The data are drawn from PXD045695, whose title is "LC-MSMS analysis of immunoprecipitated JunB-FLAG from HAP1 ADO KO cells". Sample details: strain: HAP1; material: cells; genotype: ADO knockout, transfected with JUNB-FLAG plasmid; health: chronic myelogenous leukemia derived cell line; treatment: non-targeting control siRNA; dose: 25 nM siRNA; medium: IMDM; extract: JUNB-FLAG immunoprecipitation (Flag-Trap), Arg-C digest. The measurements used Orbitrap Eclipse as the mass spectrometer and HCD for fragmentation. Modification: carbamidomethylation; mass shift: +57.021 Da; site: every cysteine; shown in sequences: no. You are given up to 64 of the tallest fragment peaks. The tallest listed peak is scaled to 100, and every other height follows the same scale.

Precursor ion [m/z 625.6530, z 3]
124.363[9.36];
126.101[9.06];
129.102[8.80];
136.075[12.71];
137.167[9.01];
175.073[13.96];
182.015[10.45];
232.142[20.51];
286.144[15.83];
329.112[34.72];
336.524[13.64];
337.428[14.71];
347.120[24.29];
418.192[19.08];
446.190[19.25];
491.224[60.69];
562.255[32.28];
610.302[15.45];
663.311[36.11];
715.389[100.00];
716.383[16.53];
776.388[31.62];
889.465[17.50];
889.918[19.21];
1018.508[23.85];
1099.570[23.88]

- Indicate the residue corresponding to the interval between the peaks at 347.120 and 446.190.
  A residue mass of 99.068, that of valine (V), matches the observed gap of 99.070.

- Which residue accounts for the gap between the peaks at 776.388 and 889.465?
  The gap equals 113.077 and corresponds to leucine or isoleucine (L/I), which has a residue mass of 113.084.

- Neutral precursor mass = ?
  First m/z − 1.00728, then × 3: 1873.937 Da.

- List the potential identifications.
  1. DSSGVPVSKELLTAGSDGR - very high

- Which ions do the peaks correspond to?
  * 175.073 = a2
* 232.142 = y2
* 329.112 = b4-18
* 347.120 = b4
* 418.192 = a5
* 446.190 = b5
* 491.224 = y5
* 562.255 = y6
* 663.311 = y7
* 715.389 = y14(2+)
* 776.388 = y8
* 889.465 = y9
* 1018.508 = y10
* 1099.570 = b11

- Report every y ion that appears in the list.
  y2, y5, y6, y7, y8, y9, y10 and y14.

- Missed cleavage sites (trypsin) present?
  1 (after K9).